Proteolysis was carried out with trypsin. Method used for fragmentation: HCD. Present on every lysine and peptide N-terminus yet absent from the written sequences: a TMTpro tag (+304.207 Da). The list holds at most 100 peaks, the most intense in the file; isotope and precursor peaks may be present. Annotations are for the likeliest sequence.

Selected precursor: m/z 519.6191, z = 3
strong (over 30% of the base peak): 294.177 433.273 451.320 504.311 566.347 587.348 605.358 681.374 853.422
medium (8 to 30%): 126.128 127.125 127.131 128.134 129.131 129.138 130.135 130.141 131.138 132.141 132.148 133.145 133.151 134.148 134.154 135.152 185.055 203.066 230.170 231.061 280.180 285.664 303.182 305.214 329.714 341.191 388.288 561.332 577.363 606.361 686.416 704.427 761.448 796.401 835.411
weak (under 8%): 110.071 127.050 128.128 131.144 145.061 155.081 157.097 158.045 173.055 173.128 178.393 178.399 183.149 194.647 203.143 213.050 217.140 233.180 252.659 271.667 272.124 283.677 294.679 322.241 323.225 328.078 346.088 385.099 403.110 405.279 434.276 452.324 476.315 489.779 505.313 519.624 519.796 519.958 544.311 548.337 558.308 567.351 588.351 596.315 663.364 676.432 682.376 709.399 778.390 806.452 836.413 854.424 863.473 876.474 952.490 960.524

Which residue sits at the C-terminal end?
It is lysine (K).

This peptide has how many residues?
Number of residues: 9.

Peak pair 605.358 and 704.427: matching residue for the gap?
Gap 99.069: valine (V), residue mass 99.068.

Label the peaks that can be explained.
451.320 y1 +K, 566.347 y2 +D, 283.677 y2^2, 681.374 y3 +N[+0.9840], 341.191 y3^2, 796.401 y4 +D, 853.422 y5 +G, 952.490 y6 +V, 433.273 b1 +Q, 504.311 b2 +A, 605.358 b3 +T, 704.427 b4 +V, 761.448 b5 +G, 876.474 b6 +D, 548.337 y2-H2O, 663.364 y3-H2O, 778.390 y4-H2O, 835.411 y5-H2O, 587.348 b3-H2O, 686.416 b4-H2O, 405.279 a1, 476.315 a2, 577.363 a3, 676.432 a4, 145.061 int GD-CO, 157.097 int VG, 173.055 int GD, 203.066 int DN[+0.9840]-CO, 231.061 int DN[+0.9840], 272.124 int VGD, 346.088 int DN[+0.9840]D, 403.110 int GDN[+0.9840]D, 305.214 whole tag, 126.128 reporter, 127.125 reporter, 127.131 reporter, 128.128 reporter, 128.134 reporter, 129.131 reporter, 129.138 reporter, 130.135 reporter, 130.141 reporter, 131.138 reporter, 131.144 reporter, 132.141 reporter, 132.148 reporter, 133.145 reporter, 133.151 reporter, 134.148 reporter, 134.154 reporter, 135.152 reporter, 434.276 b1 iso1, 452.324 y1 iso1, 505.313 b2 iso1, 567.351 y2 iso1, 588.351 b3-H2O iso1, 606.361 b3 iso1, 682.376 y3 iso1, 836.413 y5-H2O iso1, 854.424 y5 iso1

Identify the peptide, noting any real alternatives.
QATVGDN[+0.9840]DK
Estimated confidence: near certain

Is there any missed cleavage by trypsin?
It has none.

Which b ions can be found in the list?
b1, b2, b3, b4, b5 and b6.

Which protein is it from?
Acyl-CoA-binding protein (ACB1, P31787), residues 34 to 42.